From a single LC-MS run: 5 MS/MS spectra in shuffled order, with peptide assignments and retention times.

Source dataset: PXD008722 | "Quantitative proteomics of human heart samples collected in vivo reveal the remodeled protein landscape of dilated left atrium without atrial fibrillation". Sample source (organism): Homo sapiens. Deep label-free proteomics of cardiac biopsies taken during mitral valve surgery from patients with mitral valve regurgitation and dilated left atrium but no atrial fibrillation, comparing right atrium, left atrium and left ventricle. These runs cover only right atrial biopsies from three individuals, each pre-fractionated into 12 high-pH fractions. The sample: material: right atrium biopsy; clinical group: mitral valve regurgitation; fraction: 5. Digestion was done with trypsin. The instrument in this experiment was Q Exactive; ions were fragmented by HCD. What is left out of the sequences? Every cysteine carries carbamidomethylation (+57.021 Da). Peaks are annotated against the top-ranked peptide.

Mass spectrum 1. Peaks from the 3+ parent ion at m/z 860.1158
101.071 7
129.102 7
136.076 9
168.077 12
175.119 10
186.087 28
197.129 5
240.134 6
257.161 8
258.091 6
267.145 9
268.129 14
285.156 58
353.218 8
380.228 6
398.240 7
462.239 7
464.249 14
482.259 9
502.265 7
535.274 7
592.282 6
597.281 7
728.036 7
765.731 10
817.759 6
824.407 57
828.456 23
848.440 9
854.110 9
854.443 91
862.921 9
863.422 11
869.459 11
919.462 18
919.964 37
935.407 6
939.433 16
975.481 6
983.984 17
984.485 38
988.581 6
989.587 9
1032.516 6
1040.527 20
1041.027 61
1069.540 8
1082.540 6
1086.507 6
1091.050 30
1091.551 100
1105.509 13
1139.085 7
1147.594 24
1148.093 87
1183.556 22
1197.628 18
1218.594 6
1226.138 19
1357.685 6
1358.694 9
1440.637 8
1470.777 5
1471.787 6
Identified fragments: a1 (101.071); immonium Y (136.076); y2++ (168.077); y1 (175.119); b2 (186.087); a3 (257.161); int. PC (258.091); b3-H2O (267.145); b3-NH3 (268.129); b3 (285.156); b4-H2O (380.228); b4 (398.240); b5-NH3 (482.259); y10++ (592.282); y4 (597.281); y7 (824.407); parent-H2O+++ (854.110); parent-NH3+++ (854.443); y14++ (862.921); y14++ isotope (863.422); b15-NH3++ (869.459); y15++ (919.462); y15++ isotope (919.964); y8 (939.433); y16++ (983.984); y16++ isotope (984.485); y17++ (1040.527); y18-NH3++ (1082.540); y9 (1086.507); y18++ (1091.050); y19-NH3++ (1139.085); y19++ (1147.594); y10 (1183.556); y12 (1440.637)
Interpretation: QGVLTLEIRKPCPFDGGIYVCR - firm
Likely interfering peptide: TPVGFIGLGNMGNPM(+15.99)AK (2+), giving y4 (462.239); b5 (502.265); y9 (935.407); y11 (1105.509); y12 (1218.594)
Retention time: 49.0 min

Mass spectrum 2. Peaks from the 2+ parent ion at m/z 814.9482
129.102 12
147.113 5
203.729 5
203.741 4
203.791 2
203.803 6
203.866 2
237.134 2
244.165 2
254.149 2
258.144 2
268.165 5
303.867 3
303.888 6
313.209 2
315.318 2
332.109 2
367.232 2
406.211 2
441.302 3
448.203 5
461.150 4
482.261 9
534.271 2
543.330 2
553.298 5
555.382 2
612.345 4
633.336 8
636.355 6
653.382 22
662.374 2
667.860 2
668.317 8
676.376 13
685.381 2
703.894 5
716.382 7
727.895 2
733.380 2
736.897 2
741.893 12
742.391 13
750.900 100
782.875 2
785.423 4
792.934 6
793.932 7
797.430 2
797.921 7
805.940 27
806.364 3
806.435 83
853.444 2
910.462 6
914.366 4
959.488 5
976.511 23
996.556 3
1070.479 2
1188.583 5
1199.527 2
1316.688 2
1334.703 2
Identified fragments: y1-H2O (129.102); y1 (147.113); b2 (313.209); y3 (406.211); b3 (441.302); y4 (534.271); b10++ (612.345); y5 (633.336); b5-NH3 (636.355); b5 (653.382); b11-NH3++ (667.860); b11++ (676.376); y12-H2O++ (727.895); b12-NH3++ (733.380); y12++ (736.897); b12++ (741.893); b12++ isotope (742.391); parent-H2O++ (805.940); parent-NH3++ (806.435); y8-NH3 (959.488); y8 (976.511); b8 (996.556); y10 (1188.583); y11 (1316.688); b11-NH3 (1334.703)
Interpretation: RRKPDTIEVQQMK - firm
Retention time: 13.3 min

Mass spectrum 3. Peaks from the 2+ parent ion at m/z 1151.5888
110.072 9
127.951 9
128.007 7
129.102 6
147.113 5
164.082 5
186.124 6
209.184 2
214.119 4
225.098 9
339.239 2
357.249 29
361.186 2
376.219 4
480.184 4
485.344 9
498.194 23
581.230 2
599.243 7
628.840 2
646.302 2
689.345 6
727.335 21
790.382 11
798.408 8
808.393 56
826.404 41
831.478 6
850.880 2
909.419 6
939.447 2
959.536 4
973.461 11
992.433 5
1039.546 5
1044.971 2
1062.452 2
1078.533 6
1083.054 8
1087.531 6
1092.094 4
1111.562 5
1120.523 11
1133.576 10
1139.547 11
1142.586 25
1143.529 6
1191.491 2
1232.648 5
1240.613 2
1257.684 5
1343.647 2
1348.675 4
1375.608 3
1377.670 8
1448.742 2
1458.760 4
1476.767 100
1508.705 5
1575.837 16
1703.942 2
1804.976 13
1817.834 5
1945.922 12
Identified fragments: immonium H (110.072); y1-H2O (129.102); y1 (147.113); b2 (225.098); y3-H2O (339.239); y3 (357.249); b5-H2O (480.184); y4 (485.344); b5 (498.194); b6-H2O (581.230); b6 (599.243); int. PFCLQ (646.302); b7 (727.335); a8 (798.408); b8-H2O (808.393); b8 (826.404); y7 (831.478); b15-H2O++ (850.880); b16++ (909.419); y8 (959.536); b17++ (973.461); y18++ (1039.546); b19++ (1078.533); y19++ (1083.054); parent-H2O++ (1142.586); y10 (1232.648); b12 (1343.647); y12-H2O (1458.760); y12 (1476.767); y13 (1575.837); y14 (1703.942); y15 (1804.976); b16 (1817.834); b17 (1945.922)
Interpretation: HSTGDTKVPFCLQSCVKPLK - firm
Retention time: 33.9 min

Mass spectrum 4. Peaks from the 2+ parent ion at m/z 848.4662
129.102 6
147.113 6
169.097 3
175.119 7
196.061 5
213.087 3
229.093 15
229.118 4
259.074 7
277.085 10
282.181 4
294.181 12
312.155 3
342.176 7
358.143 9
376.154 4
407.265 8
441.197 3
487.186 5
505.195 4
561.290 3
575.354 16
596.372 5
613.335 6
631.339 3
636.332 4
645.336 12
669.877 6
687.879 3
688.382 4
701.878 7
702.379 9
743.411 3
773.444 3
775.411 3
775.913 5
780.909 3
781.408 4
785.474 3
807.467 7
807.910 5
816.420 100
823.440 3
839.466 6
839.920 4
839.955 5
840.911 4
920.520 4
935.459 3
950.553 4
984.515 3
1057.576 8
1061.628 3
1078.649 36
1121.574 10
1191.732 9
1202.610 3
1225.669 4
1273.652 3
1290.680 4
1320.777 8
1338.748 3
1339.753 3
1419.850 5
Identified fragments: y1-H2O (129.102); y1 (147.113); int. PA (169.097); b2-CH4SO (213.087); int. VE (229.118); b2-H2O (259.074); b2 (277.085); int. PAL (282.181); y2 (294.181); b3-CH4SO (312.155); b3-H2O (358.143); b3 (376.154); y3 (407.265); b4-CH4SO (441.197); b4-H2O (487.186); b4 (505.195); b9++ (561.290); y5 (575.354); y10++ (596.372); b11-H2O++ (636.332); b11++ (645.336); b12++ (701.878); b12++ isotope (702.379); b13++ (775.411); b13++ isotope (775.913); parent-H2O++ (839.466); parent-NH3++ (839.955); b8-CH4SO (920.520); b8 (984.515); b9-CH4SO (1057.576); y9-NH3 (1061.628); y9 (1078.649); b9 (1121.574); y10 (1191.732); b11-CH4SO (1225.669); y11 (1320.777); b12-CH4SO (1338.748); b12-CH4SO isotope (1339.753); y12 (1419.850)
Interpretation: EM(+15.99)VELPLRHPALFK - firm
Retention time: 39.3 min

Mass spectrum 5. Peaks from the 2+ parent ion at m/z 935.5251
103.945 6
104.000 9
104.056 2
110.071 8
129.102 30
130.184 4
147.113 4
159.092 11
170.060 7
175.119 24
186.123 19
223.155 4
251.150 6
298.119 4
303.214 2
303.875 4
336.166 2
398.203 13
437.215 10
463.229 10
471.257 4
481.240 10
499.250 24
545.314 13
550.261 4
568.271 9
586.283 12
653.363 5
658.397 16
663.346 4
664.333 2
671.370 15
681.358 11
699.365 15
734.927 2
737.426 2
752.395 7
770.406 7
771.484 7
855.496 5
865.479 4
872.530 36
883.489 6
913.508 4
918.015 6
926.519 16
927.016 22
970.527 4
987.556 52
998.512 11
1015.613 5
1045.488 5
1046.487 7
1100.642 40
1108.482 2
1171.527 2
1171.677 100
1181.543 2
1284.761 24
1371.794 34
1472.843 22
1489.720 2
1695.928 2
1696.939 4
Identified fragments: y1 (175.119); int. GK (186.123); y2 (303.214); b4 (398.203); a5 (471.257); b5-H2O (481.240); b5 (499.250); y4 (545.314); b6-H2O (568.271); b6 (586.283); y5 (658.397); a7 (671.370); b7-H2O (681.358); b7 (699.365); b8-H2O (752.395); b8 (770.406); y6 (771.484); y7-NH3 (855.496); b9-H2O (865.479); y7 (872.530); b9 (883.489); parent-H2O++ (926.519); parent-NH3++ (927.016); y8-NH3 (970.527); y8 (987.556); b10 (998.512); y9 (1100.642); y10 (1171.677); y11 (1284.761); y12 (1371.794); y13 (1472.843); b16 (1695.928); b16 isotope (1696.939)
Interpretation: (-17.03)-QTGKTSIAIDTIINQKR - firm
Retention time: 41.0 min